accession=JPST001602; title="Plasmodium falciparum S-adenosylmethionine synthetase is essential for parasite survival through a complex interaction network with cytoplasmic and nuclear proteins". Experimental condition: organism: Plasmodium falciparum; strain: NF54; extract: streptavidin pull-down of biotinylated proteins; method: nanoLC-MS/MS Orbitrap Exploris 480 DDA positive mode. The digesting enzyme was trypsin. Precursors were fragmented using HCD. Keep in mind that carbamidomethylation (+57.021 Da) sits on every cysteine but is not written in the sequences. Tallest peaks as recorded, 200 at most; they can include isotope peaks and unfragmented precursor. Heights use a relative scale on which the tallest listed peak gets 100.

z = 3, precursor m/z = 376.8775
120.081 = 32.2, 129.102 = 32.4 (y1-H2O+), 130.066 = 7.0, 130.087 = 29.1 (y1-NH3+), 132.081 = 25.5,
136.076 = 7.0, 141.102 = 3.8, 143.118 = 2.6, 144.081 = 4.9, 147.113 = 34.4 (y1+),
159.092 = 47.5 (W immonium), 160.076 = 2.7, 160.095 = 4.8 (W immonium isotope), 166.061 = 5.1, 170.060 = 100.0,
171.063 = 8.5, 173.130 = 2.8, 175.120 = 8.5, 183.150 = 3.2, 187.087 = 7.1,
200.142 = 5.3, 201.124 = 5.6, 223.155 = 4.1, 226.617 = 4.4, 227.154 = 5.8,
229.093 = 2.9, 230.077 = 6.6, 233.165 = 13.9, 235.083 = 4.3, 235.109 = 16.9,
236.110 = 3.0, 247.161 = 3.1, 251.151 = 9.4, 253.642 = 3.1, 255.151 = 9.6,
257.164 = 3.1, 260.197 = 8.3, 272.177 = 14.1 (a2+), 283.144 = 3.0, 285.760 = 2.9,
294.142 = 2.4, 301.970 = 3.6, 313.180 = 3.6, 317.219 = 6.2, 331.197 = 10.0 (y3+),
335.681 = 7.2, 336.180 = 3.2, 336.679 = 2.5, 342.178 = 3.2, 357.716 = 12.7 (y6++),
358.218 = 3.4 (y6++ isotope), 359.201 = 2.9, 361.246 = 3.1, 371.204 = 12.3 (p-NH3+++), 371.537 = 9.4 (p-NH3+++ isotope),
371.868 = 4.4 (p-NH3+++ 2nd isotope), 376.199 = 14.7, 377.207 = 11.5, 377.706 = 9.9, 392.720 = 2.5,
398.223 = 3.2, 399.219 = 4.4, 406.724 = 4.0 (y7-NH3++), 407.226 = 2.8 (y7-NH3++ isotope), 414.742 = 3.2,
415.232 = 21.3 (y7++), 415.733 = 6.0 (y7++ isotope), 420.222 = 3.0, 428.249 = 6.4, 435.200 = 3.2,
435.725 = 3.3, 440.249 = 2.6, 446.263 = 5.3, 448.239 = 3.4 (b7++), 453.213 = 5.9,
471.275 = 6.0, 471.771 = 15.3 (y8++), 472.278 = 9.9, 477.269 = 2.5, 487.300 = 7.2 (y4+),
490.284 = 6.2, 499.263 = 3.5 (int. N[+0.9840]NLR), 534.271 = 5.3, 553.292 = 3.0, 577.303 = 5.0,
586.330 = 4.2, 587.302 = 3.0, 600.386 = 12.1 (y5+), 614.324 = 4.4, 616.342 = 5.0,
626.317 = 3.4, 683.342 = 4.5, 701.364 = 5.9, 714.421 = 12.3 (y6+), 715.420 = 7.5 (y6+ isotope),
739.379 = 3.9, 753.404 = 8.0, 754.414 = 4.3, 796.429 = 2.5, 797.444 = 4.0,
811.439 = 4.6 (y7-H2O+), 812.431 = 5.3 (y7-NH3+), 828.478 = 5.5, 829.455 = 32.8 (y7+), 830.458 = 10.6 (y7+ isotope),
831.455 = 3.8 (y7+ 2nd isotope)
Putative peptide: WIN[+0.9840]NLRPSK, probability 0.99
Precursor mass error: +1.7 ppm
Share of listed intensity explained: 40%
Cleavages seen: 8 of 8
Neutral mass: 1127.611 Da